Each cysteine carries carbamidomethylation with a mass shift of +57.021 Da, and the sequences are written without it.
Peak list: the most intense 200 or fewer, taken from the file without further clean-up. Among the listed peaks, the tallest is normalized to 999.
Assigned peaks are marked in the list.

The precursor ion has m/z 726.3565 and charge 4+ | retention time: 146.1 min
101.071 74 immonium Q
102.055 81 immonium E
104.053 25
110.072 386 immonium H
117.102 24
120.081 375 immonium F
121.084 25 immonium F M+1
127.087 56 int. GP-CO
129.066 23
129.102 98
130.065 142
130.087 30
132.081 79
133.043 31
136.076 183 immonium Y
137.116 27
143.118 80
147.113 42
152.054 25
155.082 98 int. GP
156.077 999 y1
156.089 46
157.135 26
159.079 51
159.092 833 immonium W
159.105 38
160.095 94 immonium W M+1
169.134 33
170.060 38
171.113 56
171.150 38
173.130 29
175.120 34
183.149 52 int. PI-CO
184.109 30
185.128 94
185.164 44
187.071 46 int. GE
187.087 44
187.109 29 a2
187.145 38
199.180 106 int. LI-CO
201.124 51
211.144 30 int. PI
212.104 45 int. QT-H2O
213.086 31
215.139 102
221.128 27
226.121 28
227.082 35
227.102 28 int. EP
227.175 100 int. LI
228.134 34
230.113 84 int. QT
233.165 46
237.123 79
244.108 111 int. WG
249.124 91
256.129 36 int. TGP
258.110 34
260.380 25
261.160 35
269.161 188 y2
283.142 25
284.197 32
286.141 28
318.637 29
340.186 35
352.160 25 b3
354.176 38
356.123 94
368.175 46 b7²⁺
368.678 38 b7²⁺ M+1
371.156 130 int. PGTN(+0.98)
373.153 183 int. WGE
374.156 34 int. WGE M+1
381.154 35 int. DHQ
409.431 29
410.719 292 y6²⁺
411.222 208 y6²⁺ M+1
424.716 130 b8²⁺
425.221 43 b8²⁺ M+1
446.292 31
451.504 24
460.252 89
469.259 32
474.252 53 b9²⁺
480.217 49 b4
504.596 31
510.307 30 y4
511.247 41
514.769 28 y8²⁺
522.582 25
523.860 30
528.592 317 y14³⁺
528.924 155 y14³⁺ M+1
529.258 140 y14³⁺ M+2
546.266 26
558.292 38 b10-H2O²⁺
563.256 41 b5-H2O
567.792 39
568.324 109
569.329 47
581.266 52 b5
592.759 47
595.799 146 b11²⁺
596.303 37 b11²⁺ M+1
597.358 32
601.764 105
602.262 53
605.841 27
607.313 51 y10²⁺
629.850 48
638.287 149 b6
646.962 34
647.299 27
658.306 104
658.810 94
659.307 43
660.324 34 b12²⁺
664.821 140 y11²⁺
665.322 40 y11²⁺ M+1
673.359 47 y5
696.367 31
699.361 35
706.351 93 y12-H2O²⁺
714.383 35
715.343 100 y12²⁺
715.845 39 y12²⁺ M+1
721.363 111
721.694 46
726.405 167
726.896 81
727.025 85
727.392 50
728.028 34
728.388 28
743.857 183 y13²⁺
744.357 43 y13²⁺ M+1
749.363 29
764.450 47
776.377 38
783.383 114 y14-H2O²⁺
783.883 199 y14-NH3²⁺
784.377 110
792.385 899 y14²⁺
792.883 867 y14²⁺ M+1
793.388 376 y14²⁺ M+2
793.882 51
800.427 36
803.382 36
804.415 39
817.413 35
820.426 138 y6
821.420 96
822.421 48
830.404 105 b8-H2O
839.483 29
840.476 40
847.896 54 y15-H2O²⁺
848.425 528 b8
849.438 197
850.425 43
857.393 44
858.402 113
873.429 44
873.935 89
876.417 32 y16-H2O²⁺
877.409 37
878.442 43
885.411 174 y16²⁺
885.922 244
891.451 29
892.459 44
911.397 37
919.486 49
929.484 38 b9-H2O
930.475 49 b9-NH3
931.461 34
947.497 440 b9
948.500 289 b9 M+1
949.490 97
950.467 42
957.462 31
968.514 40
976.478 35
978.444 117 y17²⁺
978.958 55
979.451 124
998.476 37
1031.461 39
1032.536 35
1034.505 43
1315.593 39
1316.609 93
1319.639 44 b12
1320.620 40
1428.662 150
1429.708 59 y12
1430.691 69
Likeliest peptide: VDHQTGPIVWGEPGTN(+0.98)GQHAFYQLIH
Confidence: 95%
Calculated mass: 2901.3834 Da
Precursor mass error: +4.6 ppm
Bonds covered: 20 of 25
Source protein: Glucose-6-phosphate isomerase (GPI, P06744)
Residues: 371-396
Protein's organism: Homo sapiens
Precursor neutral mass: 2901.397 Da

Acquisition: Sample from Homo sapiens. Sample conditions: material: formalin-fixed paraffin-embedded tumor tissue; clinical group: diffuse large B-cell lymphoma; mixed: patient tumor and super-SILAC cell line standard; extract: tryptic peptides, strong anion exchange fractionation. Fragmentation by HCD.